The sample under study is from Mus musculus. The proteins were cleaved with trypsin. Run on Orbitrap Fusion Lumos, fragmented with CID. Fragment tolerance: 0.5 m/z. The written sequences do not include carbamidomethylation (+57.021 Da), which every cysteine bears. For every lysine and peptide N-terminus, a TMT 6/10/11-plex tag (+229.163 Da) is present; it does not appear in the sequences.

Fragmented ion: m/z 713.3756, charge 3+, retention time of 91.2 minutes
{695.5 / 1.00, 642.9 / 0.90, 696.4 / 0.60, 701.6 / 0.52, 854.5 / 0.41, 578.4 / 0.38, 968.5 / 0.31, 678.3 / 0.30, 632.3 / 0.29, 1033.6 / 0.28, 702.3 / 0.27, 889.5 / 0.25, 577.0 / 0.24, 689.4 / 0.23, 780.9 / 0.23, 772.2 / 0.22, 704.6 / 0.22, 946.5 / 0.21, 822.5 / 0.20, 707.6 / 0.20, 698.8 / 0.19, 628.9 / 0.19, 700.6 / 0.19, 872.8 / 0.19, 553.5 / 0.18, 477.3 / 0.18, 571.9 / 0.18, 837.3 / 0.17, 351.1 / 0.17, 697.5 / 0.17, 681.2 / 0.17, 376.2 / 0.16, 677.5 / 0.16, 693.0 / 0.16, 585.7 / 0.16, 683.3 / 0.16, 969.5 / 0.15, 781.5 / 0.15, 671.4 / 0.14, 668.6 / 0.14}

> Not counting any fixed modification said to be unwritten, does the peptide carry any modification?
No, none.

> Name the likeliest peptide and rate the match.
LDSSASVGSHNFETTK
Probability: 99%

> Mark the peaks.
376.2 → y1
477.3 → y2
553.5 → y7++
577.0 → b10-H2O++
578.4 → y3
585.7 → b10++
632.3 → b4
642.9 → b11++
689.4 → y4-H2O
780.9 → b13++
822.5 → b14-H2O++
854.5 → y5
889.5 → b7
946.5 → b8
968.5 → y6
969.5 → y6 M+1
1033.6 → b9

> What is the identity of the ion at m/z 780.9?
That's b13++ at m/z 780.9, in other words the first 13 residues (LDSSASVGSHNFE), charge 2+.